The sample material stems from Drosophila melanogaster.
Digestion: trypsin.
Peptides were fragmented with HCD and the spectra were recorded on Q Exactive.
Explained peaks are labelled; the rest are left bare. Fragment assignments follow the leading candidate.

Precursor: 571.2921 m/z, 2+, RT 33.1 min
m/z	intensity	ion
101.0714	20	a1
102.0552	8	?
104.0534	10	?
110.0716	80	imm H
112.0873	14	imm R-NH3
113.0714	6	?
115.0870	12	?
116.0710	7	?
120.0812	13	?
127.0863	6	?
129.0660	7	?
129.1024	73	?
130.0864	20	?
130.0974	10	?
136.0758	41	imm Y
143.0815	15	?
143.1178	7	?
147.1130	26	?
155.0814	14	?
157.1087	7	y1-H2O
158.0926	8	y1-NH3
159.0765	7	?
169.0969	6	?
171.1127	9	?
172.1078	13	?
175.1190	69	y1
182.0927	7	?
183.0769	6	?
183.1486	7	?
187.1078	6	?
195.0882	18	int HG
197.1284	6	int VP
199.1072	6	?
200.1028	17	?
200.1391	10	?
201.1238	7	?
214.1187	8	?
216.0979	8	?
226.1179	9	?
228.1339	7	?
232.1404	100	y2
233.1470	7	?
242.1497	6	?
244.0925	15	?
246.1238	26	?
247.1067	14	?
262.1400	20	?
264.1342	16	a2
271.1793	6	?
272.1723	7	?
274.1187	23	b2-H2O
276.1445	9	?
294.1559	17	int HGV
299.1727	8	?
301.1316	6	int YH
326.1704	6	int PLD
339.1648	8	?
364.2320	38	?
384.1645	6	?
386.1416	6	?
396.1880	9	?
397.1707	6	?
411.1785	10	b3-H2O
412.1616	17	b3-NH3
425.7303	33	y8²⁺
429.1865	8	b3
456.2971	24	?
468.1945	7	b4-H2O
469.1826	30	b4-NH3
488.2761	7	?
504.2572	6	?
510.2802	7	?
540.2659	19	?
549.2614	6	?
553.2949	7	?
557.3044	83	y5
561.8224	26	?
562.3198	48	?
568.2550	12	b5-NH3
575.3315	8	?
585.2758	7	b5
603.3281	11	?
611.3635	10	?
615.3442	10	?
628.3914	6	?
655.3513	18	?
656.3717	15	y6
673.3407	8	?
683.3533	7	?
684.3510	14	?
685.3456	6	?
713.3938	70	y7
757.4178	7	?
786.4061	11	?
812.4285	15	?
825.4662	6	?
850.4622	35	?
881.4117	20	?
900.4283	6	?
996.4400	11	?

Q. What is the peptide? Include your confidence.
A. QYHGVPLDGR (0.99)

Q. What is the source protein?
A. LD24793p (Ref1, Q9V3E7), residues 168 to 177.